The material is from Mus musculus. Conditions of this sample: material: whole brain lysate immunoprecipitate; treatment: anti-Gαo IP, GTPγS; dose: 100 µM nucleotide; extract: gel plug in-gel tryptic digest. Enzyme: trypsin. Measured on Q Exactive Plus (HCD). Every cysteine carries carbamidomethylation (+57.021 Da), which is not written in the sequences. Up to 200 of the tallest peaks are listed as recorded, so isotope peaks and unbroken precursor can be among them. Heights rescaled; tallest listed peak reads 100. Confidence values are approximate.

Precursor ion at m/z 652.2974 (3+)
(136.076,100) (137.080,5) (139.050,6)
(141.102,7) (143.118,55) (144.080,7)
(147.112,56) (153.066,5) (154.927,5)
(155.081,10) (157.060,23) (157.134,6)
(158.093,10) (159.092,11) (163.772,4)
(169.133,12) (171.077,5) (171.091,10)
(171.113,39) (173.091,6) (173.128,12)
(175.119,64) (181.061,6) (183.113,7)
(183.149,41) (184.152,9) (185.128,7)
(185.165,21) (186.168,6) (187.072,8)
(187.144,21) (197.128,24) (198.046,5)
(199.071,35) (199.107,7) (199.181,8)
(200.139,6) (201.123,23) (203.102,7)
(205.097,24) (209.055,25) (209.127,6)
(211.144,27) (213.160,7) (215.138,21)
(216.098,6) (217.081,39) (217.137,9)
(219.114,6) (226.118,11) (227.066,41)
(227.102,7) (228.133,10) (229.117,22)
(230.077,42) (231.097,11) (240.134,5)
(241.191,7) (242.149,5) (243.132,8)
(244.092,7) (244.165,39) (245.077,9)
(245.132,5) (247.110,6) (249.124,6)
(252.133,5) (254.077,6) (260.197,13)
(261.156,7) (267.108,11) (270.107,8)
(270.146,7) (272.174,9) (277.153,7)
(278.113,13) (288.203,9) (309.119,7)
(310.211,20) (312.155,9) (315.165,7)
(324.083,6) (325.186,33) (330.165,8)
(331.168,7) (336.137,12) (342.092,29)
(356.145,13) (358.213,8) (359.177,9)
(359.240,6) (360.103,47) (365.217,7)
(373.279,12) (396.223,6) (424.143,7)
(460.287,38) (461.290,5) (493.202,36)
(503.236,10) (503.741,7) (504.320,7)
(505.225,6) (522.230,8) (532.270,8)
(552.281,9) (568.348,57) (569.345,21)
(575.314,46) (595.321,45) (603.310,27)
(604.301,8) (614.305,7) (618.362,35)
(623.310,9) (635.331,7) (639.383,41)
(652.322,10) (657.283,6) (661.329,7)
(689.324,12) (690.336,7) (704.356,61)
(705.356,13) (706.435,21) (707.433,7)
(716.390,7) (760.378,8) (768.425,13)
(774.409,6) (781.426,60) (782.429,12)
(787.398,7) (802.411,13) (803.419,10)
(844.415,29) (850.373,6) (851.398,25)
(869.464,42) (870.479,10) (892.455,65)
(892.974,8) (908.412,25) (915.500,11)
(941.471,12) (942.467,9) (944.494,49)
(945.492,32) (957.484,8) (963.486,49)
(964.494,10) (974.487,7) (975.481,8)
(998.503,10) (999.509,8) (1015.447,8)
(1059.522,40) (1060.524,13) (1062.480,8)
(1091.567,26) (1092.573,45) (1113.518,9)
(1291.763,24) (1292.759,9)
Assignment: FGMLDTIDGPGM[+15.9949]EDTALR
Reliability: 0.90
Not ruled out: none in contention
Mods: oxidation on M12; Elemental formula: C82H131N21O30S2; Error: -5.5 ppm; Bond coverage: 12 of 17; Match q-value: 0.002; Measured neutral mass: 1953.870 Da; Residues whose order the peaks leave open: F1-G2, L4-D8
Peak labels: 158.093 y1-17; 175.119 y1; 205.097 b2; 288.203 y2; 336.137 b3; 359.240 y3; 460.287 y4; 461.290 y4 M+1; 503.236 y9^2; 503.741 y9^2 M+1; 575.314 y5; 704.356 y6; 705.356 y6 M+1; 787.398 y7-64; 844.415 y8-64; 851.398 y7; 908.412 y8; 941.471 y9-64; 942.467 y9-64 M+1; 1062.480 y10; 1113.518 y11-64